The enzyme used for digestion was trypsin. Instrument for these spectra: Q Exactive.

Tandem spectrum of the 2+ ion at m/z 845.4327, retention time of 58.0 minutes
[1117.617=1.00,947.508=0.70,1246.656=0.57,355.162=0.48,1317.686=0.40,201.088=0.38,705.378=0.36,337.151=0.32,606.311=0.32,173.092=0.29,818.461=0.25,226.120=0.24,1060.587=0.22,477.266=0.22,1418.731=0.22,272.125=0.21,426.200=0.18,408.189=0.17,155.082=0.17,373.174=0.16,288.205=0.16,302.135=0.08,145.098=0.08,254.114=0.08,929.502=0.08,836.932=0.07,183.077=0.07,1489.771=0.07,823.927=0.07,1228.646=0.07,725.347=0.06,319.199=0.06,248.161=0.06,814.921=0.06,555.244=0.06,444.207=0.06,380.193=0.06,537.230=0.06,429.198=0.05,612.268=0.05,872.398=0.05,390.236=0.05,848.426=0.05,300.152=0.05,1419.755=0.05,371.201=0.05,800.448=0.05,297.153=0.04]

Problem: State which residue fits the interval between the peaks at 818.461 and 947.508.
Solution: A difference of 129.047 is observed; it matches glutamate (E), residue mass 129.043.

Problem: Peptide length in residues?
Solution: The peptide has 17 residues.

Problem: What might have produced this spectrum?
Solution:
  EAATAEGIEIVESAATK - 99%

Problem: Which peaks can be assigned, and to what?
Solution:
- y2, 248.161
- y3, 319.199
- y4, 390.236
- y5, 477.266
- y6, 606.311
- y7, 705.378
- y8, 818.461
- y9, 947.508
- y10, 1060.587
- y11, 1117.617
- y12, 1246.656
- y13, 1317.686
- y14, 1418.731
- y15, 1489.771
- b2, 201.088
- b3, 272.125
- b4, 373.174
- b5, 444.207
- b9, 872.398
- y8-H2O, 800.448
- y9-H2O, 929.502
- y12-H2O, 1228.646
- b2-H2O, 183.077
- b3-H2O, 254.114
- b4-H2O, 355.162
- b5-H2O, 426.200
- b6-H2O, 555.244
- b7-H2O, 612.268
- b8-H2O, 725.347
- a2, 173.092
- int. TAE, 302.135
- int. EGIE, 429.198

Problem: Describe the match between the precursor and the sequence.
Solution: The mass error is +2.4 ppm, as the calculated m/z is 845.4307.